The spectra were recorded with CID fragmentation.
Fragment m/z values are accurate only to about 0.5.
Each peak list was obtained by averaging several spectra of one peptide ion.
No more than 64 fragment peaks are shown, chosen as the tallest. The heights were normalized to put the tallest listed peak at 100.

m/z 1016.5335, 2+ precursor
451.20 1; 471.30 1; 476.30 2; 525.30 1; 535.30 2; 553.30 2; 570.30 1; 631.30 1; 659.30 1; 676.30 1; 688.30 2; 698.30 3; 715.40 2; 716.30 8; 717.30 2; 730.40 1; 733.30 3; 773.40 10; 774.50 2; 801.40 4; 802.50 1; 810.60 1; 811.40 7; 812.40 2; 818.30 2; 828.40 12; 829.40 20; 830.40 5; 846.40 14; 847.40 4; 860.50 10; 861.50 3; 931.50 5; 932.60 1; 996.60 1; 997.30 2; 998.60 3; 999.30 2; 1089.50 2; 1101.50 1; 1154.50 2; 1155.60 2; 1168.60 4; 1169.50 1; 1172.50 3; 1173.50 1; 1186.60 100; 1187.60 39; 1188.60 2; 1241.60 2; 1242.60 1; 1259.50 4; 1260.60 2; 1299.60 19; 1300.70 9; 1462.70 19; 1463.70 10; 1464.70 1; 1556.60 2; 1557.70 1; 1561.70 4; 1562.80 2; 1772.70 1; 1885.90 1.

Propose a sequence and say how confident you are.
GIGNEVYLPASASPSISEIK
Chance of being right: 99%
Competing matches: none

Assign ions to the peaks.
{"y6": 676.30, "y7": 773.40, "y8": 860.50, "y9": 931.50, "y12": 1186.60, "y13": 1299.60, "y14": 1462.70, "y15": 1561.70, "b7": 733.30, "b8": 846.40, "b11": 1101.50, "b12": 1172.50, "b13": 1259.50, "b16": 1556.60, "b19": 1885.90, "y12-H2O": 1168.60, "b6-NH3": 553.30, "b7-H2O": 715.40, "b7-NH3": 716.30, "b8-H2O": 828.40, "b8-NH3": 829.40, "b13-H2O": 1241.60, "a8": 818.30, "b7-NH3 isotope": 717.30, "y7 isotope": 774.50, "b8-NH3 isotope": 830.40, "b8 isotope": 847.40, "y8 isotope": 861.50, "y9 isotope": 932.60, "b12 isotope": 1173.50, "y12 isotope": 1187.60, "b13 isotope": 1260.60, "y13 isotope": 1300.70, "y14 isotope": 1463.70, "b16 isotope": 1557.70, "y15 isotope": 1562.80}

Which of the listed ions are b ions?
b7, b8, b11, b12, b13, b16 and b19.

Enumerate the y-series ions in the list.
y6, y7, y8, y9, y12, y13, y14 and y15.

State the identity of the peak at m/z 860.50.
m/z 860.50 is y8: the last 8 residues (SPSISEIK), charge 1+.